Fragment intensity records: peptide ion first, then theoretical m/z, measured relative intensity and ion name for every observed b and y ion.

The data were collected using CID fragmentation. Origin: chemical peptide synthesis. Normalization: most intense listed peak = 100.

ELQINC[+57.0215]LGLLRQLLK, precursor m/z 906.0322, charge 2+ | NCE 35
(260.197 5) y2|(371.193 20) b3|
(373.281 9) y3|(442.308 1) y7++|
(484.277 13) b4|(501.340 12) y4|
(527.361 3) y9++|(598.320 10) b5|
(607.376 6) y10++|(655.866 17) b11++|
(657.441 63) y5|(664.398 23) y11++|
(719.895 28) b12++|(720.940 42) y12++|
(758.350 12) b6|(770.525 79) y6|
(776.437 53) b13++|(784.969 60) y13++|
(841.511 37) y14++|(871.434 8) b7|
(883.609 32) y7|(928.456 6) b8|
(940.630 100) y8|(1041.540 12) b9|
(1053.714 43) y9|(1154.624 11) b10|
(1213.745 48) y10|(1310.725 51) b11|
(1327.788 84) y11|(1438.783 18) b12|
(1440.872 29) y12|(1551.868 45) b13|
(1568.931 4) y13|(1664.952 32) b14|
(1682.015 1) y14

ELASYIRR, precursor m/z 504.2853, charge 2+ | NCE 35
(175.119 42) y1|(243.134 15) b2|
(304.187 11) y4++|(314.171 14) b3|
(331.220 6) y2|(347.703 7) y5++|
(383.222 37) y6++|(401.203 13) b4|
(417.229 13) b7++|(439.764 100) y7++|
(444.304 30) y3|(564.266 21) b5|
(607.367 20) y4|(677.350 23) b6|
(694.399 11) y5|(765.437 44) y6|
(833.452 42) b7|(878.521 17) y7

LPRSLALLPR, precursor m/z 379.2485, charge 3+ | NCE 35
(136.589 2) y2++|(175.119 5) y1|
(184.126 1) b3++|(193.132 8) y3++|
(211.144 1) b2|(249.674 24) y4++|
(272.172 100) y2|(284.184 7) b5++|
(285.192 10) y5++|(319.703 47) b6++|
(341.734 7) y6++|(367.245 6) b3|
(385.250 62) y7++|(385.256 62) y3|
(432.787 49) b8++|(454.277 5) b4|
(463.301 1) y8++|(481.313 1) b9++|
(498.340 57) y4|(511.827 85) y9++|
(567.361 16) b5|(569.377 13) y5|
(638.398 52) b6|(682.461 1) y6|
(751.482 27) b7|(864.567 1) b8

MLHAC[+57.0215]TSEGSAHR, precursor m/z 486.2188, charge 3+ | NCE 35
(156.593 8) y2++|(175.119 8) y1|
(192.111 3) y3++|(227.118 2) b4++|
(235.627 7) y4++|(245.132 7) b2|
(264.138 29) y5++|(307.133 1) b5++|
(312.178 19) y2|(328.659 6) y6++|
(357.657 3) b6++|(372.175 9) y7++|
(382.191 19) b3|(383.215 36) y3|
(401.173 7) b7++|(422.699 6) y8++|
(453.228 8) b4|(465.694 76) b8++|
(470.247 29) y4|(494.205 4) b9++|
(502.714 12) y9++|(527.268 100) y5|
(538.233 59) y10++|(573.239 2) b11++|
(606.762 76) y11++|(613.258 7) b5|
(641.769 14) b12++|(656.311 35) y6|
(663.304 21) y12++|(714.306 15) b6|
(743.343 9) y7|(801.338 10) b7|
(844.391 3) y8|(930.381 10) b8|
(987.402 4) b9|(1004.421 2) y9|
(1074.434 1) b10|(1075.458 1) y10|
(1145.471 1) b11|(1212.517 1) y11

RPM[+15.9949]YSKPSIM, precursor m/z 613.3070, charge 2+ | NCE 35
(254.161 10) b2|(263.142 16) y2|
(288.165 1) y5++|(326.150 1) b5++|
(350.174 2) y3|(390.197 4) b6++|
(401.197 12) b3|(438.723 12) b7++|
(447.227 64) y4|(482.239 17) b8++|
(486.730 3) y8++|(535.256 2) y9++|
(538.781 96) b9++|(564.260 25) b4|
(575.322 7) y5|(651.292 24) b5|
(662.354 2) y6|(779.387 100) b6|
(825.417 1) y7|(876.440 5) b7|
(963.472 5) b8|(972.453 2) y8|
(1069.506 2) y9|(1076.556 1) b9

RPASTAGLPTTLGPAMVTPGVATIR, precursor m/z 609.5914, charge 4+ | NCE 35
(175.119 2) y1|(195.129 1) y3++|
(254.161 1) b2|(257.143 1) b5++|
(280.182 1) y5++|(288.203 3) y2|
(325.198 1) b3|(357.219 90) y7++|
(377.714 11) b8++|(389.251 8) y3|
(407.743 27) y8++|(412.230 1) b4|
(426.240 4) b9++|(457.277 4) y9++|
(460.288 12) y4|(513.278 4) b5|
(522.797 5) y10++|(527.288 9) b11++|
(558.316 6) y11++|(559.356 16) y5|
(583.830 43) b12++|(584.315 43) b6|
(616.378 10) y6|(635.353 60) y13++|
(641.337 7) b7|(691.895 18) y14++|
(696.386 14) b15++|(713.430 100) y7|
(742.419 10) y15++|(754.421 28) b8|
(761.906 14) b16++|(792.943 9) y16++|
(811.440 21) b17++|(814.478 32) y8|
(841.469 52) y17++|(851.473 1) b9|
(861.964 53) b18++|(898.011 1) y18++|
(910.490 2) b19++|(913.547 6) y9|
(926.522 1) y19++|(939.001 4) b20++|
(1012.564 1) y21++|(1024.054 1) b22++|
(1044.587 2) y10|(1053.569 1) b11|
(1074.578 1) b23++|(1115.624 1) y11|
(1223.674 1) b13

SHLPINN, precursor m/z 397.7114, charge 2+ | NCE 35
(133.061 30) y1|(218.121 1) b4++|
(225.098 2) b2|(247.104 38) y2|
(274.663 2) b5++|(331.685 8) b6++|
(338.182 9) b3|(354.195 6) y6++|
(360.188 2) y3|(435.235 2) b4|
(457.241 6) y4|(548.319 69) b5|
(570.325 3) y5|(662.362 100) b6|
(707.383 1) y6

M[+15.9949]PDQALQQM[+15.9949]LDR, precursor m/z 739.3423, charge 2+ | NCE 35
(245.095 8) b2|(290.146 15) y2|
(360.122 9) b3|(403.230 21) y3|
(460.237 5) y7++|(488.181 19) b4|
(550.265 34) y4|(559.218 31) b5|
(617.298 14) y10++|(665.825 12) y11++|
(672.302 38) b6|(678.324 82) y5|
(800.361 27) b7|(806.383 100) y6|
(919.467 74) y7|(928.419 12) b8|
(990.504 59) y8|(1075.455 13) b9|
(1118.562 58) y9|(1188.539 7) b10|
(1233.589 22) y10|(1303.566 20) b11

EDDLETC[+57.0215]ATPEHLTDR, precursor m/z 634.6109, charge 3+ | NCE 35
(196.100 1) y3++|(245.077 1) b2|
(252.642 1) y4++|(290.146 1) y2|
(321.172 1) y5++|(360.104 2) b3|
(385.693 1) y6++|(391.194 3) y3|
(434.220 32) y7++|(473.188 1) b4|
(484.743 26) y8++|(504.278 2) y4|
(520.262 16) y9++|(600.277 34) y10++|
(602.230 4) b5|(650.801 100) y11++|
(699.778 1) b12++|(703.278 1) b6|
(715.322 70) y12++|(756.320 1) b13++|
(770.379 1) y6|(771.865 8) y13++|
(806.843 1) b14++|(829.378 13) y14++|
(863.309 1) b7|(864.357 1) b15++|
(867.432 4) y7|(886.891 1) y15++|
(934.346 1) b8|(968.480 1) y8|
(1035.394 1) b9|(1039.517 2) y9|
(1132.446 1) b10|(1261.489 1) b11|
(1300.595 1) y11

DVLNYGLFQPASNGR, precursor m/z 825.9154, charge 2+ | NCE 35
(232.140 1) y2|(328.187 2) b3|
(346.183 2) y3|(365.186 1) y7++|
(433.215 6) y4|(438.720 1) y8++|
(442.230 4) b4|(495.262 1) y9++|
(504.252 2) y5|(601.305 100) y6|
(605.293 14) b5|(605.304 14) y11++|
(662.314 11) b6|(662.326 11) y12++|
(718.868 19) y13++|(729.364 43) y7|
(768.402 4) y14++|(775.398 13) b7|
(876.432 38) y8|(922.467 25) b8|
(989.516 9) y9|(1046.538 39) y10|
(1050.526 41) b9|(1147.578 1) b10|
(1209.601 13) y11|(1218.615 5) b11|
(1305.647 3) b12|(1323.644 6) y12|
(1419.690 3) b13|(1436.728 1) y13|
(1476.712 2) b14